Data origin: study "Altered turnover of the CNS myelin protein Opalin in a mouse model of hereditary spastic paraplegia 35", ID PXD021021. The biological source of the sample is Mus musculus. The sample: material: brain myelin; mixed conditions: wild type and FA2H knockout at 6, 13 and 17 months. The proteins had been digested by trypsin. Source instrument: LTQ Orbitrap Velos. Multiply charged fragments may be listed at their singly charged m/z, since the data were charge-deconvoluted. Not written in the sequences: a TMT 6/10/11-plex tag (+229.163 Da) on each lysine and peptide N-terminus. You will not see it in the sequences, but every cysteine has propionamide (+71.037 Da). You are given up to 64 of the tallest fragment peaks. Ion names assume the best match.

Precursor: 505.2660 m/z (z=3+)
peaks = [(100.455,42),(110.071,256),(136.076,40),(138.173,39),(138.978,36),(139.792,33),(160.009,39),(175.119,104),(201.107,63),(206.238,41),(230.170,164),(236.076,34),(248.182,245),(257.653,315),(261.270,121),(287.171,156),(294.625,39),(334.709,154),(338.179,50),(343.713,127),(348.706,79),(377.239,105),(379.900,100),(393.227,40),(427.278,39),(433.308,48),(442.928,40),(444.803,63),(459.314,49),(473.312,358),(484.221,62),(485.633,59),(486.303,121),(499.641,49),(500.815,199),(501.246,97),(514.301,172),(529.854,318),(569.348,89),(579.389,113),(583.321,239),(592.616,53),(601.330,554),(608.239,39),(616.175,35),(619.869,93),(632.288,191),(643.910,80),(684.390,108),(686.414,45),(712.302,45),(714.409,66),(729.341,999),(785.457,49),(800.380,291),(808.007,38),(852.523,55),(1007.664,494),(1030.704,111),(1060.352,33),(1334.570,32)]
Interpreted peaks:
m/z 175.119: y1
m/z 338.179: y2
m/z 501.246: y3
m/z 632.288: y4
m/z 729.341: y5
m/z 800.380: y6
m/z 377.239: b1
m/z 514.301: b2
m/z 257.653: b2++
m/z 601.330: b3
m/z 714.409: b4
m/z 785.457: b5
m/z 393.227: b5++
m/z 484.221: y3-NH3
m/z 712.302: y5-NH3
m/z 583.321: b3-H2O
m/z 348.706: b4-H2O++
m/z 486.303: a2
m/z 110.071: Imm-H
m/z 136.076: Imm-Y
m/z 230.170: whole tag
Candidate: FHSLAPMYYR
P(correct): 99%
Modifications: only the fixed ones | Molecular formula: C69[13C]4H105N16[15N]O16S | Calculated monoisotopic mass: 1512.7750 Da | Precursor error: +0.7 ppm | From protein: Ras-related protein Rab-31 (Rab31, Q921E2) | Position in protein: 68-77 | Species: Mus musculus | Observed mass: 1512.776 Da | Order not shown by the fragments: none